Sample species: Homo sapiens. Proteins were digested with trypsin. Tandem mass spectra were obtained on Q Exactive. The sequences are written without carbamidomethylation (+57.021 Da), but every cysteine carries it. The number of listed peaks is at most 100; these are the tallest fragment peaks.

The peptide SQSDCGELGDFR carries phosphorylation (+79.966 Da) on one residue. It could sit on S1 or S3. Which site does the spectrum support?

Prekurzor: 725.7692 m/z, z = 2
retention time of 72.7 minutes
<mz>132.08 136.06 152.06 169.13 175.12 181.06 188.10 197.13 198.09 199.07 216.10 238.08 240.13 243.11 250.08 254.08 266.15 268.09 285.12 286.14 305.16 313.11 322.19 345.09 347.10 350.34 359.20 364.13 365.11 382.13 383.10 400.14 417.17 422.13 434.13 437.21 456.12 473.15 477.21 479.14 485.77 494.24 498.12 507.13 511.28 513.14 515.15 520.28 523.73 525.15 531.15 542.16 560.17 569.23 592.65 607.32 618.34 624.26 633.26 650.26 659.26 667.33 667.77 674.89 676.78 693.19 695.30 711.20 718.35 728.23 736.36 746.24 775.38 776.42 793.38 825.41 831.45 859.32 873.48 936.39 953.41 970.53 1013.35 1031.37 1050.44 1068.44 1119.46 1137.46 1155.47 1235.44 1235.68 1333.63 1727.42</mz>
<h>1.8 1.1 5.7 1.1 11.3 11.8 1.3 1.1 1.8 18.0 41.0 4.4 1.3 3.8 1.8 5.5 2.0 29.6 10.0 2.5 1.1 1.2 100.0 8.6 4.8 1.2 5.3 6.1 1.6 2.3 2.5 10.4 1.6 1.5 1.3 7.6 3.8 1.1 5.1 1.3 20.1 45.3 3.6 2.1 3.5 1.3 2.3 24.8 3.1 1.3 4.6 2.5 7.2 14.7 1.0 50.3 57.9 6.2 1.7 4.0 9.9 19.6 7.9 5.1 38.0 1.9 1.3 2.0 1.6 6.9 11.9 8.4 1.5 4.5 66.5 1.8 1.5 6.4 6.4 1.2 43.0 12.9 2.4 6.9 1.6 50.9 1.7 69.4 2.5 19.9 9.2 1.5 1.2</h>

The ions b2 at 216.10 and y10 at 1235.44 fit S3 and not S1. Localized to S3: SQS(ph)DCGELGDFR.

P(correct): 0.99
Explained peaks: 322.19 y2, 1137.46 y10-H3PO4, 793.38 y7, 1068.44 y9, 607.32 y5, 494.24 y4, 953.41 y8, 216.10 b2, 676.78 p-H3PO4^2+, 1235.44 y10, 199.07 b2-NH3, 569.23 y10-H3PO4^2+, 736.36 y6, 175.12 y1, 400.14 b4-H3PO4, 285.12 b3-H3PO4, 746.24 b7-H3PO4, 437.21 y3, 1031.37 b10-H3PO4, 859.32 b8-H3PO4, 477.21 y8^2+, 347.10 internal CGE, 498.12 b4, 198.09 b2-H2O, 633.26 y11-H3PO4^2+, 1050.44 y9-H2O, 718.35 y6-H2O, 775.38 y7-H2O, 188.10 a2, 936.39 y8-NH3, 305.16 y2-NH3